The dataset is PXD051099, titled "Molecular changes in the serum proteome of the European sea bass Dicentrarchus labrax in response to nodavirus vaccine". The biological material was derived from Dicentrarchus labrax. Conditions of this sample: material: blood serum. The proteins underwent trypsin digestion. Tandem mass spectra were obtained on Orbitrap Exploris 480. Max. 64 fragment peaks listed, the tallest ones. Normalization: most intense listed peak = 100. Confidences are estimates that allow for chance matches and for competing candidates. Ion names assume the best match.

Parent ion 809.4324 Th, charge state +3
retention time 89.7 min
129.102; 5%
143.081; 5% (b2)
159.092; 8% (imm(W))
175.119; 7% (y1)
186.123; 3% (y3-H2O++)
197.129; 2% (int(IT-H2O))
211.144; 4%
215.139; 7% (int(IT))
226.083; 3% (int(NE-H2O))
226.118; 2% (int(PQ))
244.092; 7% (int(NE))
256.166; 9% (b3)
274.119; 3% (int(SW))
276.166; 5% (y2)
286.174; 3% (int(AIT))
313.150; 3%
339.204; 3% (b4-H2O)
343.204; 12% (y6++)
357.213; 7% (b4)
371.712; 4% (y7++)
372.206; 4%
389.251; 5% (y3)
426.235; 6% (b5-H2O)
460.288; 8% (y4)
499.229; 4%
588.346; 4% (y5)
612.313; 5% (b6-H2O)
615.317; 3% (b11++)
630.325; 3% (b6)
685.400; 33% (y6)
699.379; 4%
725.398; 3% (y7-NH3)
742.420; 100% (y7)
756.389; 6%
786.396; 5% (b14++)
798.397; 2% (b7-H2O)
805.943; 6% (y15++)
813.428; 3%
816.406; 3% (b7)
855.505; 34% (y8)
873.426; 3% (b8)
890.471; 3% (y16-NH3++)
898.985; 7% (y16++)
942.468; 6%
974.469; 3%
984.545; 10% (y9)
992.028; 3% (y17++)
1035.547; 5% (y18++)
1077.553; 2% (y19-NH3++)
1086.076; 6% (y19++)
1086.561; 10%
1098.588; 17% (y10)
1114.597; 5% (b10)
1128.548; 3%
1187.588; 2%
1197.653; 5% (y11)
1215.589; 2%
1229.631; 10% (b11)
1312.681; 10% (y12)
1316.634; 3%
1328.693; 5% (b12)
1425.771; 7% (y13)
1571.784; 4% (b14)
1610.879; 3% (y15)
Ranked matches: {"AAITSWWGKIDVNEIGPQALTR": 0.99}
Theoretical neutral mass: 2425.2754 Da | Matched intensity: 87% | Bond coverage: 20 of 21 | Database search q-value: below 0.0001 | Protein: Ba1 globin, like (hbba1, A0A8C4DPK7) | Taxon: Dicentrarchus labrax